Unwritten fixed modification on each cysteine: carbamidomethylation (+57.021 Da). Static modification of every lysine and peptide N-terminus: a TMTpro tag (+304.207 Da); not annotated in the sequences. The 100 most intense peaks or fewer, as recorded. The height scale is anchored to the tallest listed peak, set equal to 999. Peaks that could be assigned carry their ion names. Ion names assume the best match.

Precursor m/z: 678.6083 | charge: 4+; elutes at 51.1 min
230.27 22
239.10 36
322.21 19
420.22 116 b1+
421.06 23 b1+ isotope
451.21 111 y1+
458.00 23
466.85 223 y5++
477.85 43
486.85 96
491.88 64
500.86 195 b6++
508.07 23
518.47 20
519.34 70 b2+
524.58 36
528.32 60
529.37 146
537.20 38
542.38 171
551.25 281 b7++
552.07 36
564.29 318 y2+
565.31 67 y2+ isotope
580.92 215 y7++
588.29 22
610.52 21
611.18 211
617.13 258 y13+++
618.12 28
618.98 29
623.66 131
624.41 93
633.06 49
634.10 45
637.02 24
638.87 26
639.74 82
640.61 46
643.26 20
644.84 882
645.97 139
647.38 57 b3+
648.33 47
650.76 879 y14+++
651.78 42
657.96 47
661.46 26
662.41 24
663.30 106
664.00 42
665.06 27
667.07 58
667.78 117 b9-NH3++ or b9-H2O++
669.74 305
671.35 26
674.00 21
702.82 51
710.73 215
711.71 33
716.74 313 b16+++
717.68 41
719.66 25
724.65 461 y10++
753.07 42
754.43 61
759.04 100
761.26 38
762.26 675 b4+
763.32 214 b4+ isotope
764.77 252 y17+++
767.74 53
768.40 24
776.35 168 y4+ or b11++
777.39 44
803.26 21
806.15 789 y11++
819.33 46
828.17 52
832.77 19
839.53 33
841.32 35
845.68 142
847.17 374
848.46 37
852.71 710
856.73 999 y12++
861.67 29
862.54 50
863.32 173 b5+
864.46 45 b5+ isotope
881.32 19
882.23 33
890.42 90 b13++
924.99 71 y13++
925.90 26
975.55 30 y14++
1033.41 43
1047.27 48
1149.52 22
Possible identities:
1. DVQDTHTYSAELDRPDIK [0.99]
Modifications: only the fixed ones
Error: -0.7 ppm
Explained intensity: 55%
Bond coverage: 12 of 17
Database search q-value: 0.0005
Protein: Nebulette (NEBL, O76041)
Measured neutral mass: 2710.404 Da
Order not fixed by the main ion series: S9-E11, L12-D13, R14-D16

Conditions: The sample originates from Homo sapiens. The study asks how extracellular matrix remodelling in heart failure changes the RNA-binding protein hnRNPC, its localisation to the sarcomeric Z-disk, and alternative splicing. The proteomics part uses hnRNPC immunoprecipitation and TMT-labelled quantitative proteomics. The proteins had been digested by trypsin. Tandem mass spectra were obtained on Orbitrap Fusion Lumos by means of CID fragmentation. The fragment scans are low resolution (about ±0.5 m/z).